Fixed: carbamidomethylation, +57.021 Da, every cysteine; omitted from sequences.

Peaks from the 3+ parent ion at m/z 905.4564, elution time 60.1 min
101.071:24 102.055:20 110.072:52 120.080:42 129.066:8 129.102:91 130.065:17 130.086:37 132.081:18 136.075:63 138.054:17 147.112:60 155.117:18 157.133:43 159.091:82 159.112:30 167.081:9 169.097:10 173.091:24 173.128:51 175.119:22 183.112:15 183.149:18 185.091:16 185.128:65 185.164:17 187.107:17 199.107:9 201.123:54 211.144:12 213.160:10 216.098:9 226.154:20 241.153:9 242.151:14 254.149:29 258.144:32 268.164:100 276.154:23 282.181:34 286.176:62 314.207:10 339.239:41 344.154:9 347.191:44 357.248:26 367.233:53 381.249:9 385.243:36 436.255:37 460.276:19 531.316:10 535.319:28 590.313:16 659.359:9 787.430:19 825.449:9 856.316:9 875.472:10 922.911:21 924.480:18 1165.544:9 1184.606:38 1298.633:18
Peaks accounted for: 147.112 -> y1+ +K, 276.154 -> y2+ +E, 347.191 -> y3+ +A, 460.276 -> y4+ +L, 531.316 -> y5+ +A, 787.430 -> y7+ +QQ, 924.480 -> y8+ +H, 1184.606 -> y10+ +PY, 1298.633 -> y11+ +N, 185.128 -> b2+ +LA, 286.176 -> b3+ +T, 385.243 -> b4+ +V, 129.102 -> y1-H2O+, 130.086 -> y1-NH3+, 258.144 -> y2-H2O+, 268.164 -> b3-H2O+, 367.233 -> b4-H2O+, 157.133 -> a2+, 357.248 -> a4+, 159.112 -> int. SV-CO, 169.097 -> int. SV-H2O, 173.091 -> int. AT, 173.128 -> int. TV-CO, 183.112 -> int. TV-H2O, 185.164 -> int. VI-CO, 187.107 -> int. SV, 201.123 -> int. TV, 213.160 -> int. VI, 314.207 -> int. TVI, 344.154 -> int. TQN, 101.071 -> imm Q, 102.055 -> imm E, 110.072 -> imm H, 136.075 -> imm Y, 159.091 -> imm W
Sequence: LATVISVWNSDTQNPYHQQALAEK picked at isotope +1
ID confidence: 50%
Alternative assignments: LATVISVWN(deam)SDTQNPYHQQALAEK (confidence 25%); LATVISVWNSDTQ(deam)NPYHQQALAEK (confidence 10%)
Protein: Gem-associated protein 4 (GEMIN4, P57678)
Position in protein: 269-292
Protein's organism: Homo sapiens
Neutral mass: 2713.347 Da (M+1 peak)

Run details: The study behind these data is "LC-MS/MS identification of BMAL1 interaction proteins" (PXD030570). Source organism: Homo sapiens. Digestion was done with trypsin. Mass spectrometer Q Exactive, fragmentation HCD.